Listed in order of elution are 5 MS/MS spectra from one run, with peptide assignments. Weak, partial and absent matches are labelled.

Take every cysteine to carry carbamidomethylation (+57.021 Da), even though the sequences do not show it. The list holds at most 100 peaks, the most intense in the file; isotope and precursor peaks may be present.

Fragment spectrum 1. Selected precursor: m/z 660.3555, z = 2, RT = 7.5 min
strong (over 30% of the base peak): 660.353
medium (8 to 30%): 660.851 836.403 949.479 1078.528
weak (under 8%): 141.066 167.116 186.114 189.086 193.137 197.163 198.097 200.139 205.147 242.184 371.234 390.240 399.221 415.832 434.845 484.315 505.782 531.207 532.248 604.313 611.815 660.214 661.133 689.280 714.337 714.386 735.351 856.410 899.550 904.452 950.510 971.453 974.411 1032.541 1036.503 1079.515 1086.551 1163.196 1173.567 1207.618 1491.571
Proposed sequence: LKELTESETAAK 90%
Modifications: none | Calculated monoisotopic mass: 1318.6980 Da | Precursor error: -1.2 ppm | Measured neutral mass: 1318.696 Da | Order not shown by the fragments: L1-K2, E6-E8, T9-K12
Fragment matches:
- y2-18, 200.139
- b2, 242.184
- b3, 371.234
- y4, 390.240
- b4, 484.315
- p^2, 660.353
- p^2 iso1, 660.851
- y7, 735.351
- y8, 836.403
- y9, 949.479
- y10, 1078.528

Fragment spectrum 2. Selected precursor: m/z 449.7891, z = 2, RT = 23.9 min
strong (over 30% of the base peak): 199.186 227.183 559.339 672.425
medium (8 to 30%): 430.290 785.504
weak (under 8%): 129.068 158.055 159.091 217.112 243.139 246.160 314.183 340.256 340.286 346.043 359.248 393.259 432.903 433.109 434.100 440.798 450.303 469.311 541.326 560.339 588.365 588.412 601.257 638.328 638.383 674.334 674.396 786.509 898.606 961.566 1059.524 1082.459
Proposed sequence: LLIEALAR 45% or LLIEAIAR 45%
Measured neutral mass: 897.564 Da
Fragment matches (top candidate):
- y2, 246.160
- b3, 340.256
- b4, 469.311

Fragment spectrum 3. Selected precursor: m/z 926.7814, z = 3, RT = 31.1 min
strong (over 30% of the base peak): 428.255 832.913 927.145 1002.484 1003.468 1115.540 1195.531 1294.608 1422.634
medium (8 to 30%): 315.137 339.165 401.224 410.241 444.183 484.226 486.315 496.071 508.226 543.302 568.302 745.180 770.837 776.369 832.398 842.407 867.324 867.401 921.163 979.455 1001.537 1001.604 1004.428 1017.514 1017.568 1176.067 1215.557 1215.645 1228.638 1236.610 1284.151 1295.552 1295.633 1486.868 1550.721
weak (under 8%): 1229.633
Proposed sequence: DAQLPSHTESEVQQLICAEVDPSPK 90%
Modifications: only the fixed ones | Calculated monoisotopic mass: 2777.3178 Da | Precursor error: +1.6 ppm | Measured neutral mass: 2777.322 Da | Order not shown by the fragments: D1-Q3, L4-E9, S10-E11, C17-D21, P22-K25
Fragment matches:
- b3, 315.137
- y4-18, 410.241
- y4, 428.255
- b15^2, 832.398
- b9, 979.455
- y9, 1002.484
- y10, 1115.540
- b21^2, 1176.067
- b11, 1195.531
- b22-18^2, 1215.557
- y11, 1228.638
- y11 iso1, 1229.633
- b12, 1294.608
- b13, 1422.634
- b14, 1550.721

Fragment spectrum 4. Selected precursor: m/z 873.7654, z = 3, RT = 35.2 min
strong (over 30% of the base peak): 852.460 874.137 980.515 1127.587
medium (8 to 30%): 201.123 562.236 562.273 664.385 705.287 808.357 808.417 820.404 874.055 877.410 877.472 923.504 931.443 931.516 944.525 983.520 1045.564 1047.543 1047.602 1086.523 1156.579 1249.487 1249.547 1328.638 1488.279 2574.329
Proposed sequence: FNAEDQIIAGNTAFFGATSGTAFIR 90%
Modifications: none | Calculated monoisotopic mass: 2618.2765 Da | Precursor error: -0.8 ppm | Measured neutral mass: 2618.274 Da | Order not shown by the fragments: F1-Q6, A9-F14, T18-S19, G20-R25
Fragment matches:
- y6, 664.385
- b6, 705.287
- y8, 852.460
- y9, 923.504
- b8, 931.443
- y10, 980.515
- y11, 1127.587
- y13-17, 1328.638

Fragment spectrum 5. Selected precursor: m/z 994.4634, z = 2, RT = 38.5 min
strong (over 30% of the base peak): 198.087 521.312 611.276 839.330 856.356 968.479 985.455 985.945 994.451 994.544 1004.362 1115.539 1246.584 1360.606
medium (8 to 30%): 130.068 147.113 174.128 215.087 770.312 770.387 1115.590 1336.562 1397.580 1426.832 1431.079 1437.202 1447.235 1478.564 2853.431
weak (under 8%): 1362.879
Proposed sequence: LGNTGGQNMFANMMGGLFK 90%
Modifications: none | Calculated monoisotopic mass: 1986.9114 Da | Precursor error: +0.4 ppm | Measured neutral mass: 1986.912 Da | Order not shown by the fragments: L1-Q7, A11-M13, G15-F18
Fragment matches:
- y1, 147.113
- y5, 521.312
- b7-17, 611.276
- b9-17, 856.356
- y9, 968.479
- p-18^2, 985.455
- p-17^2, 985.945
- y10, 1115.539
- y11, 1246.584
- b13, 1336.562
- y12, 1360.606

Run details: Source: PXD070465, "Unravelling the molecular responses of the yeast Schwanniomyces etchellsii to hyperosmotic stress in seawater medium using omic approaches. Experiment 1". Recorded for this sample: organism: Schwanniomyces etchellsii; strain: CECT 11406; material: yeast cells. The protease here was trypsin. The measurements were made on TripleTOF 6600+.